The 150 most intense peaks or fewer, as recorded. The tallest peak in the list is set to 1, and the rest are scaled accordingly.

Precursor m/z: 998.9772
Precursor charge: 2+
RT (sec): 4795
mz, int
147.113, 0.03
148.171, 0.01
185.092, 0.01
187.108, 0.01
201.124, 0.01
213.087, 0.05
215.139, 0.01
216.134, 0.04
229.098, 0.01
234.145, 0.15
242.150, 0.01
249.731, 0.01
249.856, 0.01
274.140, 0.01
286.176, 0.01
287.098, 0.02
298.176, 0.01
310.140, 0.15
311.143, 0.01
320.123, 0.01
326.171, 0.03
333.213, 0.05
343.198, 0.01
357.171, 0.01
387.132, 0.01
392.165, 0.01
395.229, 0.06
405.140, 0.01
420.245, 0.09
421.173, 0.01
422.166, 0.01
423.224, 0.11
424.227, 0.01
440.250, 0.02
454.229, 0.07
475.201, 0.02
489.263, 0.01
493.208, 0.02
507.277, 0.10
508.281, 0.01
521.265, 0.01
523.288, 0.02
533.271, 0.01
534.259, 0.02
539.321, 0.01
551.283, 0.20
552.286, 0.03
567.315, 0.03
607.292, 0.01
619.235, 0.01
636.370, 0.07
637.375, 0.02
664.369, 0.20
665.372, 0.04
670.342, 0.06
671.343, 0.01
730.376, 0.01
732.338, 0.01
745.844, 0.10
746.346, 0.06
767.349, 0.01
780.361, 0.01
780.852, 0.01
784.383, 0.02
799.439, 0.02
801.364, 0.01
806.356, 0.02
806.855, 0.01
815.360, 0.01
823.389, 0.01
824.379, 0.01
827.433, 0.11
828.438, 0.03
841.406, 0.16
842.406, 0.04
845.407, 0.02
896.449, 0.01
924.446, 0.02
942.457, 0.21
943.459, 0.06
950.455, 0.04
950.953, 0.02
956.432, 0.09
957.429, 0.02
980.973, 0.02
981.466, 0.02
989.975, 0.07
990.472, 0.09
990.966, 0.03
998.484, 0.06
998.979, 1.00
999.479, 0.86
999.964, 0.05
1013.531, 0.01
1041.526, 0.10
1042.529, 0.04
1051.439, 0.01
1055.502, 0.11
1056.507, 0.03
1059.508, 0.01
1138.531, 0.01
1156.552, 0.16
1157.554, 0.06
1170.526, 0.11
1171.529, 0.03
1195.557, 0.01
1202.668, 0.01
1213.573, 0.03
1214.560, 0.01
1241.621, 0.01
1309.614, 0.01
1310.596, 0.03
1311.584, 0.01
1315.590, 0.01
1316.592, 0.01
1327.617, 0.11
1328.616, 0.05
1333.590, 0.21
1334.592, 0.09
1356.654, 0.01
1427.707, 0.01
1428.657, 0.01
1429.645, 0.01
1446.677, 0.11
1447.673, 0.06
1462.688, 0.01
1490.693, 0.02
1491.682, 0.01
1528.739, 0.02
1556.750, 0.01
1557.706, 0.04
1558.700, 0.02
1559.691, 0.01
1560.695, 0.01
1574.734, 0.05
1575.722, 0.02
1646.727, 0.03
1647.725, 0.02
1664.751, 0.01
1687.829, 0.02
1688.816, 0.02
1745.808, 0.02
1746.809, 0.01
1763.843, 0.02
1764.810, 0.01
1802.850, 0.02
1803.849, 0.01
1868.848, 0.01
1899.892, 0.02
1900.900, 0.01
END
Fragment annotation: 147.113 (y1 +K) | 234.145 (y2 +S) | 333.213 (y3 +V) | 420.245 (y4 +S) | 507.277 (y5 +S) | 670.342 (y6 +Y) | 784.383 (y7 +N) | 841.406 (y8 +G) | 956.432 (y9 +D) | 1055.502 (y10 +V) | 1170.526 (y11 +D) | 1333.590 (y12 +Y) | 1446.677 (y13 +I) | 1574.734 (y14 +Q) | 1687.829 (y15 +I) | 1802.850 (y16 +D) | 1899.892 (y17 +P) | 950.455 (y17++) | 310.140 (b3 +PPD) | 423.224 (b4 +I) | 551.283 (b5 +Q) | 664.369 (b6 +I) | 827.433 (b7 +Y) | 942.457 (b8 +D) | 1041.526 (b9 +V) | 1156.552 (b10 +D) | 1213.573 (b11 +G) | 1327.617 (b12 +N) | 1490.693 (b13 +Y) | 1664.751 (b15 +SS) | 216.134 (y2-H2O) | 489.263 (y5-H2O) | 823.389 (y8-H2O) | 824.379 (y8-NH3) | 1315.590 (y12-H2O) | 1428.657 (y13-H2O) | 1557.706 (y14-NH3) | 533.271 (b5-H2O) | 534.259 (b5-NH3) | 924.446 (b8-H2O) | 1138.531 (b10-H2O) | 1195.557 (b11-H2O) | 1309.614 (b12-H2O) | 1310.596 (b12-NH3) | 1560.695 (b14-NH3) | 1646.727 (b15-H2O) | 1745.808 (b16-H2O) | 395.229 (a4) | 523.288 (a5) | 636.370 (a6) | 799.439 (a7) | 1013.531 (a9) | 1462.688 (a13) | 989.975 (prec-H2O++) | 990.472 (prec-NH3++) | 998.979 (prec++) | 185.092 (internal-PD-CO) | 187.108 (internal-SV) | 213.087 (internal-PD) | 242.150 (internal-IQ) | 274.140 (internal-SSV) | 287.098 (internal-DGN) | 326.171 (internal-PDI) | 422.166 (internal-GNYS) | 454.229 (internal-PDIQ) | 567.315 (internal-PDIQI) | 730.376 (internal-PDIQIY) | 311.143 (b3 isotope) | 424.227 (b4 isotope) | 508.281 (y5 isotope) | 552.286 (b5 isotope) | 637.375 (a6 isotope) | 665.372 (b6 isotope) | 671.343 (y6 isotope) | 828.438 (b7 isotope) | 842.406 (y8 isotope) | 943.459 (b8 isotope) | 950.953 (y17++ isotope) | 957.429 (y9 isotope) | 990.966 (prec-NH3++ isotope) | 999.479 (prec++ isotope) | 1042.529 (b9 isotope) | 1056.507 (y10 isotope) | 1157.554 (b10 isotope) | 1171.529 (y11 isotope) | 1316.592 (y12-H2O isotope) | 1328.616 (b12 isotope) | 1334.592 (y12 isotope) | 1447.673 (y13 isotope) | 1558.700 (y14-NH3 isotope) | 1559.691 (y14-NH3 2nd isotope) | 1647.725 (b15-H2O isotope) | 1746.809 (b16-H2O isotope) | 1803.849 (y16 isotope) | 1900.900 (y17 isotope)
What it could be:
- PPDIQIYDVDGNYSSVSK (confidence 0.99)
Elemental formula: C88H133N21O32
Calculated mass: 1995.9426 Da
Precursor mass error: -1.4 ppm
Matched intensity: 88%
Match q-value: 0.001
Cleavage: one end was not made by the enzyme

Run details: The sample is from Segatella baroniae B14. Recorded for this sample: strain: B14; material: cells; medium: M2-B. The peptides result from digestion with trypsin. Fragmentation by HCD; spectra measured on Q Exactive HF.